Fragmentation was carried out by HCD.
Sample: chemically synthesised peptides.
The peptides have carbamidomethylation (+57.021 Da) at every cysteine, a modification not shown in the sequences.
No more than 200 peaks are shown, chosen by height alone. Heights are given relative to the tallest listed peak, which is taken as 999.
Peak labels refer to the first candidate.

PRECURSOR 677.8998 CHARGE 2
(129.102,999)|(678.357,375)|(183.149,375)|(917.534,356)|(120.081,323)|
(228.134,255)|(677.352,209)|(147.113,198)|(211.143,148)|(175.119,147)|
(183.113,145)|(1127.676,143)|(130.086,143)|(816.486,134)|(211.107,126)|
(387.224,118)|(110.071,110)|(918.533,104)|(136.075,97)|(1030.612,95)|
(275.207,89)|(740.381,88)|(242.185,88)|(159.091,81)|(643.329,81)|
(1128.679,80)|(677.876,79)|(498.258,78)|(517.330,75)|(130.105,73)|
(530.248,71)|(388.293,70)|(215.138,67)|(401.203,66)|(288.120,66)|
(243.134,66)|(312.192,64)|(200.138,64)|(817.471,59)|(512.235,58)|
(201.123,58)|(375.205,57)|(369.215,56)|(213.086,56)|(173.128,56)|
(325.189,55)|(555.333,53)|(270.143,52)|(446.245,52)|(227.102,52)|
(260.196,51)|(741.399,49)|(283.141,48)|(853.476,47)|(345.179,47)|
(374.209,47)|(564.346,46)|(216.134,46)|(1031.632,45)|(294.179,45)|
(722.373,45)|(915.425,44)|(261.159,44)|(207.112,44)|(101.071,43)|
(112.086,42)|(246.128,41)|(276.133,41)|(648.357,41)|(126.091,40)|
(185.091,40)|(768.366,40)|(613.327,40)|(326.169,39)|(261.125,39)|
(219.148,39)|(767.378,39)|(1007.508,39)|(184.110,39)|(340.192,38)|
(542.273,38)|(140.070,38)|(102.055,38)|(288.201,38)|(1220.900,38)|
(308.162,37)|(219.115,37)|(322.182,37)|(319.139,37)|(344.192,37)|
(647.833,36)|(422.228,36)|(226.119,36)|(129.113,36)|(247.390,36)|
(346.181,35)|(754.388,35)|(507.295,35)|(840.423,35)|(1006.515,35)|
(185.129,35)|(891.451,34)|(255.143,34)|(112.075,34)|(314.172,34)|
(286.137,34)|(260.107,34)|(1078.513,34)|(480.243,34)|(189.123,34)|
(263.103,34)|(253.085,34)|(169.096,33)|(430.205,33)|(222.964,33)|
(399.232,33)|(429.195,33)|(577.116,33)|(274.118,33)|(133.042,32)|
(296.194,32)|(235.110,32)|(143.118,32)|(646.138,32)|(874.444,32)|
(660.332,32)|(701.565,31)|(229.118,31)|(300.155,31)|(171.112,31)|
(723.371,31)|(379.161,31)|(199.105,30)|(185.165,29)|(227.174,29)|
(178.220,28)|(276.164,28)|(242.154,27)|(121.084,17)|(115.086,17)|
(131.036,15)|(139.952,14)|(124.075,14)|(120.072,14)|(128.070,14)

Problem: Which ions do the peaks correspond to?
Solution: y1 147.113, y2 275.207, y3 388.293, y4 517.330, y7 816.486, y8 917.534, y9 1030.612, y10 1127.676, y10^2 564.346, b2 228.134, b3 325.189, y1-H2O 129.102, y1-NH3 130.086, y9-NH3^2 507.295, y10-H2O^2 555.333, b2-NH3 211.107, b3-NH3 308.162, a2 200.138, internal TGE 288.120, internal GEI 300.155, internal PLT 312.192, internal PLTG 369.215, internal LTGE 401.203, internal PLTGE 498.258, imm E 102.055, y1-H2O M+1 130.105, y8 M+1 918.533, y10 M+1 1128.679

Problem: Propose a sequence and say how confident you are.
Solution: INPLTGEIELKK - 99%

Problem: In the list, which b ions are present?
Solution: b2 and b3.